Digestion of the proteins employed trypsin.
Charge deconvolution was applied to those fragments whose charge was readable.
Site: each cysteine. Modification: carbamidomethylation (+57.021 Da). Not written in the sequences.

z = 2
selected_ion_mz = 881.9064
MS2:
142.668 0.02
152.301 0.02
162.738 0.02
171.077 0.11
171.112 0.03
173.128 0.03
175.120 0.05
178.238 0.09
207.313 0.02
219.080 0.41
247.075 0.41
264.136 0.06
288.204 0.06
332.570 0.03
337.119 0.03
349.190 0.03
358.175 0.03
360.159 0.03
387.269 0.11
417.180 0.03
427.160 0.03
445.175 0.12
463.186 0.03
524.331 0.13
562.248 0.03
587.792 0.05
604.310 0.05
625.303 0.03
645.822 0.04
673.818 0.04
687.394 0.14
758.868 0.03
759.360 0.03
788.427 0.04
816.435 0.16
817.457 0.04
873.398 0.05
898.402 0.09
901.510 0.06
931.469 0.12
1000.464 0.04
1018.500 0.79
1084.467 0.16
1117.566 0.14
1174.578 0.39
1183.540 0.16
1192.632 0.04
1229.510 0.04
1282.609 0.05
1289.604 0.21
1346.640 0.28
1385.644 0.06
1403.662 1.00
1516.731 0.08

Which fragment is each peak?
175.120 = y1 | 288.204 = y2 | 387.269 = y3 | 524.331 = y4 | 687.394 = y5 | 816.435 = y6 | 931.469 = y7 | 1018.500 = y8 | 1117.566 = y9 | 1174.578 = y10 | 587.792 = y10 2+ | 1289.604 = y11 | 1346.640 = y12 | 673.818 = y12 2+ | 1403.662 = y13 | 1516.731 = y14 | 758.868 = y14 2+ | 247.075 = b2 | 360.159 = b3 | 417.180 = b4 | 1385.644 = y13-H2O | 219.080 = a2 | 873.398 = parent-NH3 2+ | 171.112 = internal LG

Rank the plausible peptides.
  DMLGGN[Deamidated]GVSDEYHVIR (confident, 99%)

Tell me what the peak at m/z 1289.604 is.
The peak at m/z 1289.604 is y11: the last 11 residues (NGVSDEYHVIR), charge 1+.

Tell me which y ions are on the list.
y1, y2, y3, y4, y5, y6, y7, y8, y9, y10, y11, y12, y13 and y14.

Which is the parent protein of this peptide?
glutaryl-CoA dehydrogenase (ETF) (LOC113498745, A0A7E5W243, Trichoplusia ni), residues 375 to 390.

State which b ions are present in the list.
b2, b3 and b4.